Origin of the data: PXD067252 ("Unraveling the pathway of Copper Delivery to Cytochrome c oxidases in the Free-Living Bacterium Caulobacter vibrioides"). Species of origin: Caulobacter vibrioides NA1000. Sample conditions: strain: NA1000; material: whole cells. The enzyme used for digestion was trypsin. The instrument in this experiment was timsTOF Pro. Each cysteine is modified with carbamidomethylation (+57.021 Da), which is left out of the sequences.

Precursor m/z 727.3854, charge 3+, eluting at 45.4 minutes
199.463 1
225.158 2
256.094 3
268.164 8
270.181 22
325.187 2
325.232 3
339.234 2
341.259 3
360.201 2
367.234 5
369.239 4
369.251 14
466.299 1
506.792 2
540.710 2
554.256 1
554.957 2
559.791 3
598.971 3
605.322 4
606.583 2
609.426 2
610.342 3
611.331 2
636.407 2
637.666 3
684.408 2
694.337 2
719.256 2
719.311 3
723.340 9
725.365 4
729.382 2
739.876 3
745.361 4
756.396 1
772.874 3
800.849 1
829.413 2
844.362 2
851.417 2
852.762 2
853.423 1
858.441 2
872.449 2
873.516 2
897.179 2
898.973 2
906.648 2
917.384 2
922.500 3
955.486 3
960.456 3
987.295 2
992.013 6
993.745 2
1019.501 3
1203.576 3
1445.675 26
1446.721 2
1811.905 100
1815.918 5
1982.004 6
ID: VVAVPGLVPDDVFFDHLANR, high, 99%
Calculated monoisotopic mass: 2179.1426 Da | Error: -3.8 ppm | Backbone bonds with an ion: 13 of 19 | Species: Caulobacter vibrioides | Neutral mass: 2179.134 Da | Peptide ends: one end was not made by the enzyme | Order taken from the database: P9-D11, H16-L17, A18-R20
Fragment ions:
y16+: 1811.905
y12+: 1445.675
b3+: 270.181
b4+: 369.251
y12++: 723.340
internal AVP: 268.164
y18+: 1982.004
internal VAVP: 367.234
y6+: 725.365
y17+++: 637.666
y8+: 1019.501
y5+: 610.342
y13++: 772.874
y9++: 559.791
y14++: 829.413
internal AVPG: 325.187
y3+: 360.201
b7+: 636.407
y7+: 872.449
b5+: 466.299